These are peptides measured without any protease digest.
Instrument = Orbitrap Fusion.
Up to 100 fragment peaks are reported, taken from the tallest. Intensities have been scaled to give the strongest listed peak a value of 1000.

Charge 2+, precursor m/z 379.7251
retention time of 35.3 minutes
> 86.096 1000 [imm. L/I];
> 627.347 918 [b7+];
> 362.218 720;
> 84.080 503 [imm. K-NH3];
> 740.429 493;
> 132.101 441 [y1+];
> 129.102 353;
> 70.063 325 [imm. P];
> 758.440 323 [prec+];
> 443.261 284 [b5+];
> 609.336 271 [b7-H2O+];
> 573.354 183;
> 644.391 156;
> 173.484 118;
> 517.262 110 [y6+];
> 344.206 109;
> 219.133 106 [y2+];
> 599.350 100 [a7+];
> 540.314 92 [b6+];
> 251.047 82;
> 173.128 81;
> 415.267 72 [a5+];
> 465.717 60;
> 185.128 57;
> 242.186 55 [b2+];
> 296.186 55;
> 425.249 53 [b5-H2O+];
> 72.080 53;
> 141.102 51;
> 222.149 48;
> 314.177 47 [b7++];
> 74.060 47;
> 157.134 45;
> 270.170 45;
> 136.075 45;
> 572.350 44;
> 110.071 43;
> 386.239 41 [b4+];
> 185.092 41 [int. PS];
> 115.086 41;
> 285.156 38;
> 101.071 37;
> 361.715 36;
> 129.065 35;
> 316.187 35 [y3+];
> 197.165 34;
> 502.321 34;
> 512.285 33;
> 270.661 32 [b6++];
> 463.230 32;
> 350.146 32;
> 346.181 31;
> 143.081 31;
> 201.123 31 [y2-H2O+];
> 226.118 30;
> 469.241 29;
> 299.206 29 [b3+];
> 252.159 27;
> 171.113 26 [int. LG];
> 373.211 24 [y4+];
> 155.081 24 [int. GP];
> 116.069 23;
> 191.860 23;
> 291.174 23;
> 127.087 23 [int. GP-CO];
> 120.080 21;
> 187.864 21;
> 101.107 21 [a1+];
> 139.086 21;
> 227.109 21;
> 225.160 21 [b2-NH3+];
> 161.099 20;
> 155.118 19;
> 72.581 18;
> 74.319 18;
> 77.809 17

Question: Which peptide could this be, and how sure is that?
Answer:
#1 KLGSGPSI (0.98)

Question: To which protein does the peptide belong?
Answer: Securin (PTTG1, O95997), residues 25 to 32; it is shared, with other genes numbering 1.

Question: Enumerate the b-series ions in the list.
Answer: b2, b3, b4, b5, b6 and b7.

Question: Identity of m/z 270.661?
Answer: The ion observed at m/z 270.661 is b6++. It represents the first 6 residues (KLGSGP), charge 2+.